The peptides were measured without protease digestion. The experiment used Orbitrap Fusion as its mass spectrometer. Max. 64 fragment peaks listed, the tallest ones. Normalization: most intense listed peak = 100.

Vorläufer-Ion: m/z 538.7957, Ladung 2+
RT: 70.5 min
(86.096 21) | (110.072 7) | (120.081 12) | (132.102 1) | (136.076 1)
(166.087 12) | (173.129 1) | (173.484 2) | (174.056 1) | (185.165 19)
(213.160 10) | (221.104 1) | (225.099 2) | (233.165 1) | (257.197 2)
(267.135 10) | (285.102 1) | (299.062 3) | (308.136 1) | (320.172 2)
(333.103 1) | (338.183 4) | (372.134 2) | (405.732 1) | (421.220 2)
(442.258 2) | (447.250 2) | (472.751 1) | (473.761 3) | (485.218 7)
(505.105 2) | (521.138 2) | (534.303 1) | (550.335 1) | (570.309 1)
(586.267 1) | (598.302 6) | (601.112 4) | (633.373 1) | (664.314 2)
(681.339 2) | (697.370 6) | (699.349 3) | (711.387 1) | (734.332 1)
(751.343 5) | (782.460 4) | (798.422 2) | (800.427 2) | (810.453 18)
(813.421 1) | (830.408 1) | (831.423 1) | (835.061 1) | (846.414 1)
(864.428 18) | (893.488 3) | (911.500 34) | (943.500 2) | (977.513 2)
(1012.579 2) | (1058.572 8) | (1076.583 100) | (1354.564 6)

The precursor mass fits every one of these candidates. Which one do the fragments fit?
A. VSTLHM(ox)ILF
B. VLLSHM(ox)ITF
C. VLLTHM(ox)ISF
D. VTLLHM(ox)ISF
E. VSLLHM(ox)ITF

Answer B: VLLSHM(ox)ITF. Matched fragment ions of the b and y series: 4 for A, 12 for B, 7 for C, 4 for D and 9 for E.

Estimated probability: 0.99
What each peak is: 86.096: imm L/I, 110.072: imm H, 120.081: imm F, 166.087: y1, 185.165: a2, 213.160: b2, 225.099: int SH, 267.135: y2, 285.102: int HM(ox), 320.172: int LSH-H2O, 338.183: int LSH, 372.134: int SHM(ox), 405.732: b7++, 447.250: b8-H2O++, 485.218: int LSHM(ox), 550.335: b5, 633.373: b6-CH4SO, 664.314: y5, 697.370: b6, 751.343: y6, 782.460: a7, 800.427: y7-CH4SO, 810.453: b7, 846.414: y7-H2O, 864.428: y7, 893.488: b8-H2O, 911.500: b8, 977.513: y8, 1076.583: prec